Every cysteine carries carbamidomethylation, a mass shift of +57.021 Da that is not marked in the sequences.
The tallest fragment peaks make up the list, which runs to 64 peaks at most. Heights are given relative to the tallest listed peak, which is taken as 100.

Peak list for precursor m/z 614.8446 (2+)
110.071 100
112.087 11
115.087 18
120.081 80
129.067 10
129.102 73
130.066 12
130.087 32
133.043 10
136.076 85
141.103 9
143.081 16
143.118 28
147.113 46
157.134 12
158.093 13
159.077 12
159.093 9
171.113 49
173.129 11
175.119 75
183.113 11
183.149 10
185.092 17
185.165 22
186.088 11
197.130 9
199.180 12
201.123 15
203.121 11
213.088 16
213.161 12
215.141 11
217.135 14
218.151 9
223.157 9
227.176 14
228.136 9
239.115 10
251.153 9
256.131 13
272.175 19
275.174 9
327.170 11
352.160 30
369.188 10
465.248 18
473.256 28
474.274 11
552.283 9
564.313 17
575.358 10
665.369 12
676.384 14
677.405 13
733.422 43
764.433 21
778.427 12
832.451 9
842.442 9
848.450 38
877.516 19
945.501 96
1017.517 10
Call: [Acetyl]-ATHLVLYNGAK
How sure: 90%
PTMs: acetylation on the N-terminus
Calculated mass: 1227.6612 Da
Bond coverage: 7 of 10
Precursor neutral mass: 1227.675 Da
Stretches of unproven order: A1-H3, Y7-N8
Peak labels:
| m/z | ion |
|---|---|
| 147.113 | y1+ |
| 218.151 | y2+ |
| 275.174 | y3+ |
| 552.283 | y5+ |
| 665.369 | y6+ |
| 764.433 | y7+ |
| 877.516 | y8+ |
| 352.160 | b3+ |
| 465.248 | b4+ |
| 564.313 | b5+ |
| 677.405 | b6+ |
| 129.102 | y1-H2O+ |
| 130.087 | y1-NH3+ |
| 201.123 | y2-NH3+ |
| 110.071 | imm H |
| 136.076 | imm Y |

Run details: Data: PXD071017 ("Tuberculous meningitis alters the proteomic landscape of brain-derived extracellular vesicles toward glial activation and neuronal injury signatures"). The material is from Oryctolagus cuniculus. Brain-derived extracellular vesicles were isolated from young rabbits with tuberculous meningitis (Mycobacterium tuberculosis infection) and from age-matched uninfected controls. Label-free proteomics compared the EV protein content between infected and uninfected animals, with 5 animals per group. Sample details: material: brain-derived extracellular vesicles. Protease: trypsin. Instrument for these spectra: Orbitrap Exploris 240.